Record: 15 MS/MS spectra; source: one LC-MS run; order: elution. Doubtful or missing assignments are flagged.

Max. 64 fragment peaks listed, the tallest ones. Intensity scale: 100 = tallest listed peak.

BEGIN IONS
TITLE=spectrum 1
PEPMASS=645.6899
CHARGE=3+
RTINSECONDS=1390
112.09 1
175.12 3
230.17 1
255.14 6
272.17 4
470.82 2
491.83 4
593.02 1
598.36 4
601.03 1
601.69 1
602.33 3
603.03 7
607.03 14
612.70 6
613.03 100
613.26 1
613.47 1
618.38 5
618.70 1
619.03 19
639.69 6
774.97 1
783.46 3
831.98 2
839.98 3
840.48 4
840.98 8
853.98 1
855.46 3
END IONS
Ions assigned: y1 at 175.12, y2 at 272.17, y6 at 602.33, b5++ at 491.83, y2-NH3 at 255.14, b8-H3PO4++ at 618.38, b12-H3PO4++ at 783.46, b13-H3PO4++ at 831.98, p-H3PO4+++ at 613.03, p-H2O+++ at 639.69, imm. R-NH3 at 112.09, intact tag at 230.17
ID: (+229.16)-K(+229.16)APARPSS(+79.97)ASATPR (prob. 0.55) or (+229.16)-K(+229.16)APARPS(+79.97)SASATPR (prob. 0.30)
Taxon: Mus musculus

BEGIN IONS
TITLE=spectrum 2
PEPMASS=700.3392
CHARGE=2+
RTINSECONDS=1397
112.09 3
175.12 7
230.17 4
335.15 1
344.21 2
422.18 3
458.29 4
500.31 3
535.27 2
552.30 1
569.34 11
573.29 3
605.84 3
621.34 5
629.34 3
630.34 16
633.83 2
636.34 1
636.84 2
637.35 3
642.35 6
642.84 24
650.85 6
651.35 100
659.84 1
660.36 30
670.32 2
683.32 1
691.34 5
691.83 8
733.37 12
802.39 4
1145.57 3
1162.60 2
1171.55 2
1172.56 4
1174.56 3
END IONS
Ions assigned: y1 at 175.12, y2 at 335.15, y3 at 422.18, y4 at 535.27, y6 at 733.37, b1 at 344.21, b2 at 500.31, y7-H3PO4 at 802.39, b3-H3PO4 at 569.34, p-H3PO4++ at 651.35, p-H2O++ at 691.34, p-NH3++ at 691.83, imm. R-NH3 at 112.09, intact tag at 230.17
ID: (+229.16)-NRS(+79.97)PTLSC(+57.02)R (prob. 0.99)
PTMs: a TMT 6/10/11-plex tag on the N-terminus, phosphorylation on S3 and carbamidomethylation on C8 | Formula: C50[13C]4H96N18[15N]O20PS | Monoisotopic mass: 1398.6642 Da | Intensity explained: 57% | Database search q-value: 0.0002 | Taxon: Mus musculus

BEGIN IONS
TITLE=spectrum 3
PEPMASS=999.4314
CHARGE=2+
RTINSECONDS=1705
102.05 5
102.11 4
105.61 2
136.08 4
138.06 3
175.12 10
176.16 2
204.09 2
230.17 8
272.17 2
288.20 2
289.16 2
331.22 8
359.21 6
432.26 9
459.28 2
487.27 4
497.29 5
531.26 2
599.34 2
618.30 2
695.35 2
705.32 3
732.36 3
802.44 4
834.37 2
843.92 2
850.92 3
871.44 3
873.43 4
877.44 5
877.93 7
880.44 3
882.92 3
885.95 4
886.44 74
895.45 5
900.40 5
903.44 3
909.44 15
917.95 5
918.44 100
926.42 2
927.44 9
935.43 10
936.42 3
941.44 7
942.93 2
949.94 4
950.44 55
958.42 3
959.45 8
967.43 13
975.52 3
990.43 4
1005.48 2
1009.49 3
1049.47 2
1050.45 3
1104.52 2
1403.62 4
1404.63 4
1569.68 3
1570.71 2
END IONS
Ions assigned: y1 at 175.12, y2 at 288.20, y4 at 432.26, b1 at 359.21, b2 at 487.27, y8-H3PO4 at 732.36, b8-CH4SO at 1104.52, a1 at 331.22, a2 at 459.28, p-H3PO4++ at 950.44, p-CH4SO++ at 967.43, p-H2O++ at 990.43, intact tag at 230.17
ID: (+229.16)-EQM(+15.99)M(+15.99)NSSVS(+79.97)SGSGSLR (prob. 0.25) or (+229.16)-EQM(+15.99)M(+15.99)NSSVSSGS(+79.97)GSLR (prob. 0.20) or (+229.16)-EQM(+15.99)M(+15.99)NSSVSS(+79.97)GSGSLR (prob. 0.15) or (+229.16)-EQM(+15.99)M(+15.99)NS(+79.97)SVSSGSGSLR (prob. 0.15) or another sequence or form (prob. 0.25)

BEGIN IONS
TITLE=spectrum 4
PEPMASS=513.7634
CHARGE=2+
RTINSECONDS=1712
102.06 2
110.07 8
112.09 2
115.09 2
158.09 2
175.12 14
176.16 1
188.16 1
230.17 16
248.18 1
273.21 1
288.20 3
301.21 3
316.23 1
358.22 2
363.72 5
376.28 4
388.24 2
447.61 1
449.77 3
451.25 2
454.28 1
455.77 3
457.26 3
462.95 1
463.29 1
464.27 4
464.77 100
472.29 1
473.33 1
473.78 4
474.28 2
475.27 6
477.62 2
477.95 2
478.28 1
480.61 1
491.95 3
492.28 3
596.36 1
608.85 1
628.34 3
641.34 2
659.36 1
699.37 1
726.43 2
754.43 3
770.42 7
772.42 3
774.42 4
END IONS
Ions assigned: y1 at 175.12, y2 at 288.20, b1 at 301.21, b2 at 388.24, b3 at 475.27, y1-NH3 at 158.09, y4-H3PO4 at 454.28, y6-H3PO4 at 628.34, b3-H2O at 457.26, b5-H3PO4 at 641.34, b6-H3PO4 at 754.43, a1 at 273.21, p-H3PO4++ at 464.77, imm. R-NH3 at 112.09, intact tag at 230.17
ID: (+229.16)-ASSPS(+79.97)LR (prob. 0.55) or (+229.16)-ASS(+79.97)PSLR (prob. 0.40)
Taxon: Mus musculus

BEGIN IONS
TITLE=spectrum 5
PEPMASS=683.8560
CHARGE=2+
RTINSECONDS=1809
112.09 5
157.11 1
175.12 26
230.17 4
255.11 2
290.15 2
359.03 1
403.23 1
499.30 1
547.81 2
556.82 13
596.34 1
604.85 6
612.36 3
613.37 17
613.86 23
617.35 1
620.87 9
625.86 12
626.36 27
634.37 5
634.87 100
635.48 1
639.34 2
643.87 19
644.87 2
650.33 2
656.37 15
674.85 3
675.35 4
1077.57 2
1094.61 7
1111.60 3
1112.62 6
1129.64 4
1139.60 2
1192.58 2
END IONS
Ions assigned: y1 at 175.12, y2 at 290.15, y3 at 403.23, y5 at 613.37, b7 at 1077.57, b8 at 1192.58, y1-H2O at 157.11, y5-NH3 at 596.34, b4-H3PO4 at 656.37, b8-H3PO4 at 1094.61, b8-H3PO4++ at 547.81, p-H3PO4++ at 634.87, p-H2O++ at 674.85, p-NH3++ at 675.35, imm. R-NH3 at 112.09, intact tag at 230.17
ID: (+229.16)-SRNS(+79.97)PLLDR (prob. 0.85) or (+229.16)-S(+79.97)RNSPLLDR (prob. 0.10)
PTMs: a TMT 6/10/11-plex tag on the N-terminus and phosphorylation on S4 | Formula: C51[13C]4H97N17[15N]O20P | Monoisotopic mass: 1365.6969 Da | Intensity explained: 57% | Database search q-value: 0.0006 | Taxon: Mus musculus

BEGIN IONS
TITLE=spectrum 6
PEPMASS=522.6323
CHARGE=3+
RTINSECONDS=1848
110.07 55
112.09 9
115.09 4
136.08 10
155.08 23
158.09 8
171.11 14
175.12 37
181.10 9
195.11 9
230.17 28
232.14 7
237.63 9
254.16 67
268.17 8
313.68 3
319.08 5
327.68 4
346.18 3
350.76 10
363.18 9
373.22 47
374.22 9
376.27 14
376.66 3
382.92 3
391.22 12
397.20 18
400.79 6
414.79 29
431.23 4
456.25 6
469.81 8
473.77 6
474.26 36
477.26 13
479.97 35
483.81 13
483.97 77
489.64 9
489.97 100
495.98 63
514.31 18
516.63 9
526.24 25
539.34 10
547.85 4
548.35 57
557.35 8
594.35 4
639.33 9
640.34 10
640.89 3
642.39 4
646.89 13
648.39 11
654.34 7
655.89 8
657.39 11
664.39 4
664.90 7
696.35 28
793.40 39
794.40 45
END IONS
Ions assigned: y1 at 175.12, y3 at 373.22, b2++ at 350.76, b3++ at 414.79, y1-NH3 at 158.09, y4-H3PO4 at 456.25, y6-H3PO4 at 640.34, b6-H3PO4++ at 548.35, p-H3PO4+++ at 489.97, p-H2O+++ at 516.63, imm. R-NH3 at 112.09, intact tag at 230.17
ID: (+229.16)-LK(+229.16)QPST(+79.97)PTR (prob. 0.90) or (+229.16)-LK(+229.16)QPS(+79.97)TPTR (prob. 0.05)
PTMs: a TMT 6/10/11-plex tag on the N-terminus, a TMT 6/10/11-plex tag on K2 and phosphorylation on T6 | Formula: C60[13C]8H119N16[15N]2O21P | Monoisotopic mass: 1564.8744 Da | Intensity explained: 30% | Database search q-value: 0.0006 | Taxon: Mus musculus

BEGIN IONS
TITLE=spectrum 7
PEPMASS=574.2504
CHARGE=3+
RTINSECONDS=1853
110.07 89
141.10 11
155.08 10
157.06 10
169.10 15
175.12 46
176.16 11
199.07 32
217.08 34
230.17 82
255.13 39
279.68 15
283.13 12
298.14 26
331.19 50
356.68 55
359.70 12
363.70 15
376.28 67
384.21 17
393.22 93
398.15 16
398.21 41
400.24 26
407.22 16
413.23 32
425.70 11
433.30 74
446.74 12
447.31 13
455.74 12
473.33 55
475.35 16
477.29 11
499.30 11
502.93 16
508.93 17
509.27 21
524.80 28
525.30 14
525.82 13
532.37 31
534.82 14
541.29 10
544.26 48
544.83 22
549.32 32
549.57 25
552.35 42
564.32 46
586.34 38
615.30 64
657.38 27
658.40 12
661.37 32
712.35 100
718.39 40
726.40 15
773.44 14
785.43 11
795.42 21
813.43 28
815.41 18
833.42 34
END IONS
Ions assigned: y1 at 175.12, y3 at 413.23, y4 at 544.26, y5 at 615.30, y6 at 712.35, y6++ at 356.68, b3-H3PO4 at 499.30, b4-H3PO4 at 586.34, b5-H3PO4 at 657.38, imm. H at 110.07, intact tag at 230.17
ID: (+229.16)-TVS(+79.97)SASS(+79.97)PAMTHR (prob. 0.30) or (+229.16)-TVSS(+79.97)ASS(+79.97)PAMTHR (prob. 0.20) or (+229.16)-T(+79.97)VSSASS(+79.97)PAMTHR (prob. 0.15) or (+229.16)-TVS(+79.97)SAS(+79.97)SPAMTHR (prob. 0.10) or another sequence or form (prob. 0.25)

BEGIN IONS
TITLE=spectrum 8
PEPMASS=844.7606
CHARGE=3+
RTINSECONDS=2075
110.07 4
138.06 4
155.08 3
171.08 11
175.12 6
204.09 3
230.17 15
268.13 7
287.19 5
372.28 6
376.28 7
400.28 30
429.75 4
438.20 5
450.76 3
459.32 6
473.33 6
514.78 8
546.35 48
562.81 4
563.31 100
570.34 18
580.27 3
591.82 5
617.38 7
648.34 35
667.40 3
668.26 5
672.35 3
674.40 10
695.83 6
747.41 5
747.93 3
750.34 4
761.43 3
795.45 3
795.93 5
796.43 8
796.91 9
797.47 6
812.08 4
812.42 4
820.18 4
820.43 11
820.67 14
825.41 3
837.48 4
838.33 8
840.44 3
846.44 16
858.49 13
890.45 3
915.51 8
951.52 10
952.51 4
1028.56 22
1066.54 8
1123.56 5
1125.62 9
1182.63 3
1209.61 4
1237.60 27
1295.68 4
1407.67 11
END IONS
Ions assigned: y1 at 376.28, y6 at 1028.56, y6++ at 514.78, y7 at 1125.62, y7++ at 563.31, y8 at 1182.63, y8++ at 591.82, y9 at 1295.68, y9++ at 648.34, y12++ at 820.43, b9 at 1237.60, b11 at 1407.67
ID: (+229.16)-M(+15.99)DSSNLAIC(+57.02)IGPNMLT(+79.97)LK(+229.16) (prob. 0.80) or another sequence or form (prob. 0.20)

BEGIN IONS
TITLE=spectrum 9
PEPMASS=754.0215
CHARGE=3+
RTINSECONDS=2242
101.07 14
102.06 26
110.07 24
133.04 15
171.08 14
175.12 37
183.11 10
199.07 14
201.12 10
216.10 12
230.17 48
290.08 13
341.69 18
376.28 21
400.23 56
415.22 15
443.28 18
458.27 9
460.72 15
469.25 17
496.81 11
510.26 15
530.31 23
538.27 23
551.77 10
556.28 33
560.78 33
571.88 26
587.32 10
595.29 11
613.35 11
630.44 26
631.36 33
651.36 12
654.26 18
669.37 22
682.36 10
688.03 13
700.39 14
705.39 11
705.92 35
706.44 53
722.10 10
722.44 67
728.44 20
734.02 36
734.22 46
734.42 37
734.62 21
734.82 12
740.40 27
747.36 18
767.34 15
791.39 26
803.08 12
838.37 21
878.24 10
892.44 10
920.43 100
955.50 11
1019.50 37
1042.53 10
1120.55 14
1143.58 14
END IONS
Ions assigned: y1 at 175.12, y3 at 400.23, y5 at 654.26, y6 at 767.34, y7 at 838.37, b2 at 443.28, b3 at 530.31, b4 at 631.36, b5 at 791.39, b6 at 920.43, b7 at 1019.50, b8 at 1120.55, y4-H3PO4 at 469.25, y5-H3PO4 at 556.28, y6-H3PO4 at 669.37, y7-H3PO4 at 740.40, y9-H3PO4 at 955.50, y10-H3PO4 at 1042.53, y11-H3PO4 at 1143.58, b4-H2O at 613.35, a6 at 892.44, imm. Q at 101.07, imm. E at 102.06, imm. C(cam) at 133.04, intact tag at 230.17
ID: (+229.16)-NVSTC(+57.02)EVTSSQAISS(+79.97)PQR (prob. 0.98)
PTMs: a TMT 6/10/11-plex tag on the N-terminus, carbamidomethylation on C5 and phosphorylation on S15 | Formula: C85[13C]4H152N26[15N]O37PS | Monoisotopic mass: 2259.0405 Da | Intensity explained: 46% | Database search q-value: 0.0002 | Taxon: Mus musculus

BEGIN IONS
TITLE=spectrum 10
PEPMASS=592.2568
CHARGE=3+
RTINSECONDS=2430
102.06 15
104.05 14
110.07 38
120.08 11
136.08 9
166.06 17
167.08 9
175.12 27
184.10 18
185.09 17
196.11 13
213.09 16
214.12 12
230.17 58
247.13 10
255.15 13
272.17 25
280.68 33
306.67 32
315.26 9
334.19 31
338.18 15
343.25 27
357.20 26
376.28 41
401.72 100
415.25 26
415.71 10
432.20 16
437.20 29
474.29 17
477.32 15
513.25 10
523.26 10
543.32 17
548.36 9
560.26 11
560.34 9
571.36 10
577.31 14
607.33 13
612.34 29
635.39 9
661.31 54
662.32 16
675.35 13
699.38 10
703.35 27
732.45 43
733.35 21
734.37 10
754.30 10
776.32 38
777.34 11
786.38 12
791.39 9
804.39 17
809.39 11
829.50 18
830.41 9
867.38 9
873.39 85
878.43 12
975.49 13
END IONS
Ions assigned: y1 at 175.12, y2 at 272.17, y3 at 432.20, y4 at 560.26, y5 at 661.31, y7 at 873.39, y7++ at 437.20, b1 at 343.25, b2 at 474.29, y2-NH3 at 255.15, b3-H3PO4 at 543.32, b4-H3PO4 at 703.35, b5-H3PO4 at 804.39, a1 at 315.26, imm. M at 104.05, intact tag at 230.17
ID: (+229.16)-IMS(+79.97)C(+57.02)TPDTQC(+57.02)PR (prob. 0.85) or (+229.16)-IMSC(+57.02)T(+79.97)PDTQC(+57.02)PR (prob. 0.10)
PTMs: a TMT 6/10/11-plex tag on the N-terminus, phosphorylation on S3, carbamidomethylation on C4 and carbamidomethylation on C10 | Formula: C65[13C]4H117N19[15N]O26PS3 | Monoisotopic mass: 1773.7452 Da | Intensity explained: 33% | Taxon: Mus musculus

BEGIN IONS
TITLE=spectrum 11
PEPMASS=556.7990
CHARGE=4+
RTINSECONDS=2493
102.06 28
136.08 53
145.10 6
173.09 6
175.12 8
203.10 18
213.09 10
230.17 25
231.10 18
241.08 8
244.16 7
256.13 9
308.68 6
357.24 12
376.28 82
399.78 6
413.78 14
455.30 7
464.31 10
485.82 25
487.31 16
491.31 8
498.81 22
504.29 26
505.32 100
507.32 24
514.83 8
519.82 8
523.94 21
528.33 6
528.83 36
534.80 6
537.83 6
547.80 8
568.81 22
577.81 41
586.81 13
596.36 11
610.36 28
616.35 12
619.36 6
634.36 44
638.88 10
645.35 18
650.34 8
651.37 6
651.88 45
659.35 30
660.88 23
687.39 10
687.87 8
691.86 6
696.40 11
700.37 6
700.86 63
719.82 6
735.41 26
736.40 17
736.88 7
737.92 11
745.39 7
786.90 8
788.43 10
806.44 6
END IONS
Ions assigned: y1 at 376.28, y2 at 505.32, y3 at 634.36, y4 at 735.41, y5 at 806.44, b6++ at 577.81, b7++ at 659.35, b9++ at 745.39, y2-H2O at 487.31, y2-H2O++ at 244.16, y3-H2O at 616.35, y3-H2O++ at 308.68, y5-H2O at 788.43, b3-H3PO4++ at 357.24, b4-H3PO4++ at 413.78, b5-H3PO4++ at 464.31, b5-H2O++ at 504.29, b6-H3PO4++ at 528.83, b6-H2O++ at 568.81, b7-H3PO4++ at 610.36, b7-H2O++ at 650.34, b8-H3PO4++ at 660.88, b8-H2O++ at 700.86, b9-H3PO4++ at 696.40, b10-H2O++ at 786.90, int TA-CO at 145.10, int TA at 173.09, int TE-CO at 203.10, int TE-H2O at 213.09, int TE at 231.10, imm. E at 102.06, imm. Y at 136.08, intact tag at 230.17
ID: (+229.16)-K(+229.16)GS(+79.97)ITEYTATEEK(+229.16) (prob. 0.99)
PTMs: a TMT 6/10/11-plex tag on the N-terminus, a TMT 6/10/11-plex tag on K1, phosphorylation on S3 and a TMT 6/10/11-plex tag on K13 | Formula: C86[13C]12H162N18[15N]3O34P | Monoisotopic mass: 2223.1644 Da | Intensity explained: 69% | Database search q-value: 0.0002 | Taxon: Mus musculus

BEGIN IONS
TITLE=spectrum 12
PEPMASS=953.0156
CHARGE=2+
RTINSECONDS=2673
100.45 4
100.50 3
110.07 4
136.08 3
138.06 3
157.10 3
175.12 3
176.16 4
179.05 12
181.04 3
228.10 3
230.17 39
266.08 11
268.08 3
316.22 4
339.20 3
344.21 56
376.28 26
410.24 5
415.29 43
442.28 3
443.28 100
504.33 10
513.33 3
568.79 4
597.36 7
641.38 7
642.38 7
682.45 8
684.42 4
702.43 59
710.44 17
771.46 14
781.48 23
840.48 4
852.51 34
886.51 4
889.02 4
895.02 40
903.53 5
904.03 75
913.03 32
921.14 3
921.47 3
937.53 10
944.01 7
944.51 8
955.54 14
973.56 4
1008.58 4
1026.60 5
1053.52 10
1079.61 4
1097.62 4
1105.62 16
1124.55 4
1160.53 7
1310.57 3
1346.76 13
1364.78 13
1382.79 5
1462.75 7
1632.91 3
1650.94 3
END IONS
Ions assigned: y1 at 376.28, y2 at 504.33, y4 at 702.43, y7 at 1053.52, y8 at 1124.55, y12 at 1462.75, b1 at 344.21, b2 at 443.28, b4 at 597.36, b5 at 710.44, b6 at 781.48, b7 at 852.51, y4-H2O at 684.42, y5-H3PO4 at 771.46, y7-H3PO4 at 955.54, y9-H3PO4 at 1097.62, y12-H3PO4 at 1364.78, b10-H3PO4 at 1105.62, a1 at 316.22, a2 at 415.29, a5 at 682.45, p-H3PO4++ at 904.03, p-H2O++ at 944.01, p-NH3++ at 944.51, int PGLA at 339.20, int PGLAA at 410.24, intact tag at 230.17
ID: (+229.16)-NVPGLAAPSS(+79.97)PTQK(+229.16) (prob. 0.95)
PTMs: a TMT 6/10/11-plex tag on the N-terminus, phosphorylation on S10 and a TMT 6/10/11-plex tag on K14 | Formula: C75[13C]8H140N19[15N]2O27P | Monoisotopic mass: 1904.0174 Da | Intensity explained: 72% | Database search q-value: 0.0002 | Taxon: Mus musculus

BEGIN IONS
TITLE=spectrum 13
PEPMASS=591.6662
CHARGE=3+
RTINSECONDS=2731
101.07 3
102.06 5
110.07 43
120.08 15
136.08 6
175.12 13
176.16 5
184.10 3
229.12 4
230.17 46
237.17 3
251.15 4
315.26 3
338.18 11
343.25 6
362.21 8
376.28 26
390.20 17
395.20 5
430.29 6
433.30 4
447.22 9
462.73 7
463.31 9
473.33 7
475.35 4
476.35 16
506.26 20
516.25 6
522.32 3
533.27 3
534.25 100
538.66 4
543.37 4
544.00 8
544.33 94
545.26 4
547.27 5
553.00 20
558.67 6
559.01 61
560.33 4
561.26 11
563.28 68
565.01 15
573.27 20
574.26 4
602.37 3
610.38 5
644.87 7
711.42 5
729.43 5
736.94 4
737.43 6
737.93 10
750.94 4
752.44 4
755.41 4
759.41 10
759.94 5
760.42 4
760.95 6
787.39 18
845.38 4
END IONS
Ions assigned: y1 at 175.12, b1 at 343.25, b10-H3PO4++ at 750.94, a1 at 315.26, p-H3PO4+++ at 559.01, imm. Q at 101.07, imm. F at 120.08, intact tag at 230.17
ID: (+229.16)-IFGQANTS(+79.97)LK(+229.16)R (prob. 0.30) or (+229.16)-IFGQANT(+79.97)SLK(+229.16)R (prob. 0.10) or another sequence or form (prob. 0.60)

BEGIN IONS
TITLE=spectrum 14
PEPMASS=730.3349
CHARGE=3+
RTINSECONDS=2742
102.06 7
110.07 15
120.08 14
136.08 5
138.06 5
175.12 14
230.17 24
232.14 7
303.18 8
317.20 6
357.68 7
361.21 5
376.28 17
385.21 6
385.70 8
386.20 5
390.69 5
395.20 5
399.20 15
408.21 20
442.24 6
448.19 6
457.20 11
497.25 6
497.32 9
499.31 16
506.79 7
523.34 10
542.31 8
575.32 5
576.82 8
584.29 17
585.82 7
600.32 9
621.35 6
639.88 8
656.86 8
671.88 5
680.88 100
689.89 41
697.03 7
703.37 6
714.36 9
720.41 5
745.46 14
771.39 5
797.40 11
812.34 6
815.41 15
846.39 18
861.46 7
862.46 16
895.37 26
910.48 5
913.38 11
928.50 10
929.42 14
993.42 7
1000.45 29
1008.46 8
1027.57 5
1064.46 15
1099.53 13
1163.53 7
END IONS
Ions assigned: y1 at 175.12, y2 at 232.14, y3 at 303.18, y5 at 497.25, y6 at 584.29, y8 at 846.39, y9 at 993.42, y10 at 1064.46, y11 at 1163.53, b1 at 317.20, b5 at 812.34, b6 at 913.38, y9-CH4SO at 929.42, y11-CH4SO at 1099.53, b4-H3PO4 at 600.32, b5-H3PO4 at 714.36, b6-H3PO4 at 815.41, b6-H2O at 895.37, b7-H3PO4 at 928.50, b7-H2O at 1008.46, b8-H3PO4 at 1027.57, imm. H at 110.07, imm. F at 120.08, intact tag at 230.17
ID: (+229.16)-SVS(+79.97)DNTLVAM(+15.99)DFSGHAGR (prob. 0.95)
PTMs: a TMT 6/10/11-plex tag on the N-terminus, phosphorylation on S3 and oxidation on M10 | Formula: C85[13C]4H143N25[15N]O34PS | Monoisotopic mass: 2187.9823 Da | Intensity explained: 37% | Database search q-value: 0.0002 | Taxon: Mus musculus

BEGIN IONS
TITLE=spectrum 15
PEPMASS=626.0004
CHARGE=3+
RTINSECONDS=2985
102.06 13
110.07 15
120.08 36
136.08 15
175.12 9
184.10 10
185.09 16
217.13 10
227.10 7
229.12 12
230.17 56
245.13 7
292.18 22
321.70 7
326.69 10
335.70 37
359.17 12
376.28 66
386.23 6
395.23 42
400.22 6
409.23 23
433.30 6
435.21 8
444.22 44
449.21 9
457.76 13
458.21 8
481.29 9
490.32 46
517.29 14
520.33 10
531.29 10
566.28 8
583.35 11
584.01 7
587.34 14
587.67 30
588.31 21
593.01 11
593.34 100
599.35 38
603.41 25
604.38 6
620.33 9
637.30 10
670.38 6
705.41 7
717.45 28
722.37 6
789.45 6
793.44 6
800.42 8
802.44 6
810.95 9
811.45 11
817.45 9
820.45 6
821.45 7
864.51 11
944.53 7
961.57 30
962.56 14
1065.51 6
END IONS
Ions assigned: y1 at 376.28, y2 at 490.32, y3 at 603.41, y4 at 717.45, y5 at 864.51, y6 at 961.57, y6++ at 481.29, b5++ at 458.21, b8++ at 637.30, b3-H3PO4 at 583.35, b3-H3PO4++ at 292.18, b4-H3PO4 at 670.38, b4-H3PO4++ at 335.70, b5-H3PO4 at 817.45, b5-H3PO4++ at 409.23, b5-H2O++ at 449.21, b6-H3PO4++ at 457.76, b7-H3PO4++ at 531.29, b8-H3PO4++ at 588.31, p-H3PO4+++ at 593.34, p-NH3+++ at 620.33, int FP-CO at 217.13, int FP at 245.13, int PFN at 359.17, imm. F at 120.08, intact tag at 230.17
ID: (+229.16)-RQS(+79.97)SFPFNLNK(+229.16) (prob. 0.90) or (+229.16)-RQSS(+79.97)FPFNLNK(+229.16) (prob. 0.05)
PTMs: a TMT 6/10/11-plex tag on the N-terminus, phosphorylation on S3 and a TMT 6/10/11-plex tag on K11 | Formula: C76[13C]8H133N20[15N]2O24P | Monoisotopic mass: 1874.9810 Da | Intensity explained: 58% | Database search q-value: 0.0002 | Taxon: Mus musculus

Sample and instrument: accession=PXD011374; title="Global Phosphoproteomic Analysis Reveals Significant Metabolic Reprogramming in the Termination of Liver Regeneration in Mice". The sample comes from Mus musculus. The study maps protein phosphorylation in mouse liver at day 5 after partial hepatectomy, the termination phase of liver regeneration. It compares this with control liver. Samples were TMT-labelled and pooled, fractionated by high-pH reverse-phase chromatography, and phosphopeptides were enriched before LC-MS/MS. Liver lysed in 8 M urea, reduced, alkylated and trypsin-digested. Peptides TMT-labelled and pooled, fractionated by high-pH reverse-phase HPLC into 12 fractions, IMAC phosphopeptide enrichment, then LC-MS/MS on a Q Exactive Plus. Experimental condition: material: liver; extract: phosphopeptides (IMAC enrichment). The digestion used trypsin. Instrument: Q Exactive Plus (fragmentation by HCD).